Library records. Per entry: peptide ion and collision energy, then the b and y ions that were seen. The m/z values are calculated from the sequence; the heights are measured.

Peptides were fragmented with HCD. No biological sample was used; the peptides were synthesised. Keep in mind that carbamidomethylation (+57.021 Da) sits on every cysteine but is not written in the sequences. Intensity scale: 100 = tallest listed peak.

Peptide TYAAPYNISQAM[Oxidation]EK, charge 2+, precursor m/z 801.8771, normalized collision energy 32
147.11 (3%)[y1] 265.12 (92%)[b2] 276.16 (3%)[y2]
336.16 (100%)[b3] 407.19 (10%)[b4] 423.19 (7%)[y3]
494.23 (12%)[y4] 598.78 (24%)[y10++] 622.29 (7%)[y5]
634.30 (6%)[y11++] 709.32 (35%)[y6] 822.40 (11%)[y7]
936.45 (19%)[y8] 1099.51 (11%)[y9] 1196.56 (57%)[y10]
1267.60 (8%)[y11] 1338.64 (8%)[y12]

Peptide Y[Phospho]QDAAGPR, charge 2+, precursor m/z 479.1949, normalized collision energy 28
175.12 (5%)[y1] 272.17 (5%)[y2] 329.19 (42%)[y3]
372.10 (25%)[b2] 400.23 (44%)[y4] 471.27 (33%)[y5]
487.12 (6%)[b3] 586.29 (100%)[y6]

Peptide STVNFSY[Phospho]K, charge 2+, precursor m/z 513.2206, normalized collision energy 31
147.11 (5%)[y1] 189.09 (40%)[b2] 288.16 (2%)[b3]
390.14 (28%)[y2] 402.20 (3%)[b4] 419.18 (3%)[y6++]
477.17 (58%)[y3] 549.27 (2%)[b5] 624.24 (63%)[y4]
738.29 (100%)[y5] 837.35 (55%)[y6] 938.40 (2%)[y7]

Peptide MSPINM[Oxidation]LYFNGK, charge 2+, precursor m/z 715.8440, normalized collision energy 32
147.11 (13%)[y1] 204.13 (28%)[y2] 219.08 (17%)[b2]
316.13 (4%)[b3] 318.18 (30%)[y3] 429.22 (3%)[b4]
465.25 (36%)[y4] 501.74 (4%)[y8++] 543.26 (1%)[b5]
558.28 (4%)[y9++] 606.81 (100%)[y10++] 628.31 (37%)[y5]
650.32 (9%)[y11++] 690.29 (1%)[b6] 741.39 (25%)[y6]
888.43 (13%)[y7] 1002.47 (56%)[y8] 1115.56 (12%)[y9]
1212.61 (13%)[y10] 1299.64 (2%)[y11]

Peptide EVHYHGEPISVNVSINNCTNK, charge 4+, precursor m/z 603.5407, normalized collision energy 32
147.11 (22%)[y1] 229.12 (8%)[b2] 261.16 (10%)[y2]
362.20 (10%)[y3] 366.18 (8%)[b3] 426.69 (9%)[b7++]
432.21 (5%)[y7++] 475.21 (27%)[b8++] 475.72 (18%)[y8++]
522.23 (18%)[y4] 531.75 (29%)[b9++] 575.27 (49%)[b10++]
582.28 (5%)[y10++] 624.80 (17%)[b11++] 636.28 (29%)[y5]
666.30 (7%)[b5] 681.83 (64%)[b12++] 723.32 (8%)[b6]
731.36 (12%)[b13++] 731.87 (7%)[y13++] 750.32 (100%)[y6]
774.88 (10%)[b14++] 852.36 (43%)[b7] 863.40 (34%)[y7]
950.44 (54%)[y8] 1049.50 (6%)[y9] 1062.50 (23%)[b9]
1149.53 (9%)[b10] 1248.60 (7%)[b11]

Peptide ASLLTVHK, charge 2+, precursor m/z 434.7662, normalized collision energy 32
147.11 (12%)[y1] 159.08 (29%)[b2] 272.16 (11%)[b3]
284.17 (78%)[y2] 299.19 (6%)[y5++] 355.73 (12%)[y6++]
383.24 (20%)[y3] 385.24 (1%)[b4] 399.25 (11%)[y7++]
484.29 (76%)[y4] 597.37 (100%)[y5] 710.46 (35%)[y6]
797.49 (15%)[y7]

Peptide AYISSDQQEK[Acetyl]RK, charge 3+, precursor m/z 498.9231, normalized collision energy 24
235.11 (17%)[b2] 348.19 (2%)[b3] 429.74 (3%)[y6++]
487.26 (1%)[y7++] 530.77 (7%)[y8++] 574.29 (58%)[y9++]
630.83 (100%)[y10++] 712.36 (8%)[y11++]

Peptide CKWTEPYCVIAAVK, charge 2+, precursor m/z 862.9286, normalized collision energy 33
147.11 (33%)[y1] 246.18 (23%)[y2] 289.13 (100%)[b2]
317.22 (21%)[y3] 388.26 (35%)[y4] 475.21 (78%)[b3]
483.21 (6%)[b7++] 501.34 (23%)[y5] 510.78 (3%)[y9++]
563.23 (9%)[b8++] 576.26 (15%)[b4] 600.41 (8%)[y6]
612.76 (9%)[b9++] 669.30 (5%)[b10++] 704.82 (3%)[b11++]
705.30 (32%)[b5] 760.44 (12%)[y7] 782.91 (6%)[y13++]
923.50 (6%)[y8] 965.42 (3%)[b7] 1020.55 (96%)[y9]
1125.45 (4%)[b8] 1149.60 (23%)[y10] 1224.52 (11%)[b9]
1250.64 (41%)[y11] 1337.60 (2%)[b10] 1436.72 (37%)[y12]
1479.68 (4%)[b12]

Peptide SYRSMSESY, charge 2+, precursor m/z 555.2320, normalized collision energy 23
182.08 (71%)[y1] 251.10 (8%)[b2] 269.11 (75%)[y2]
398.16 (2%)[y3] 407.20 (5%)[b3] 421.18 (8%)[b7++]
464.70 (24%)[b8++] 485.19 (5%)[y4] 494.24 (2%)[b4]
625.28 (21%)[b5] 703.26 (2%)[y6] 712.31 (18%)[b6]
841.35 (100%)[b7] 859.36 (9%)[y7] 928.38 (89%)[b8]

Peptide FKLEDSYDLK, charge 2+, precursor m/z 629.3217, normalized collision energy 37
147.11 (64%)[y1] 260.20 (100%)[y2] 276.17 (48%)[b2]
375.22 (36%)[y3] 389.25 (30%)[b3] 518.30 (5%)[b4]
538.29 (15%)[y4] 555.79 (12%)[y9++] 625.32 (34%)[y5]
633.32 (4%)[b5] 720.36 (2%)[b6] 740.35 (26%)[y6]
869.39 (34%)[y7] 883.42 (1%)[b7] 982.47 (66%)[y8]
998.45 (6%)[b8] 1110.57 (3%)[y9]

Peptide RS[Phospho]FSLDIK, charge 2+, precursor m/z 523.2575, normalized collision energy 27
147.11 (31%)[y1] 260.20 (100%)[y2] 324.11 (5%)[b2]
375.22 (4%)[y3] 488.31 (1%)[y4] 558.21 (2%)[b4]
671.29 (3%)[b5] 722.41 (3%)[y6] 786.32 (75%)[b6]
899.40 (14%)[b7]

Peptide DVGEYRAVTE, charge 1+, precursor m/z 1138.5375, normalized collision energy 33
215.10 (11%)[b2] 249.11 (5%)[y2] 272.12 (10%)[b3]
401.17 (20%)[b4] 564.23 (6%)[b5] 575.31 (6%)[y5]
720.33 (26%)[b6] 738.38 (67%)[y6] 791.37 (6%)[b7]
867.42 (1%)[y7] 890.44 (5%)[b8] 924.44 (5%)[y8]
991.48 (9%)[b9] 1023.51 (100%)[y9]

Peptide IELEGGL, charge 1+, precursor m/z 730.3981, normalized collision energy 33
132.10 (7%)[y1] 189.12 (9%)[y2] 243.13 (100%)[b2]
246.14 (11%)[y3] 356.22 (22%)[b3] 375.19 (10%)[y4]
485.26 (6%)[b4] 488.27 (11%)[y5] 599.30 (2%)[b6]
617.31 (1%)[y6]

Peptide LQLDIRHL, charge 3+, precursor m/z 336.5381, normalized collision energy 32
132.10 (24%)[y1] 213.13 (3%)[y3++] 242.15 (17%)[b2]
269.16 (45%)[y2] 269.68 (45%)[y4++] 327.19 (13%)[y5++]
383.73 (8%)[y6++] 425.26 (69%)[y3] 438.76 (19%)[b7++]
538.35 (91%)[y4] 653.37 (100%)[y5] 766.46 (10%)[y6]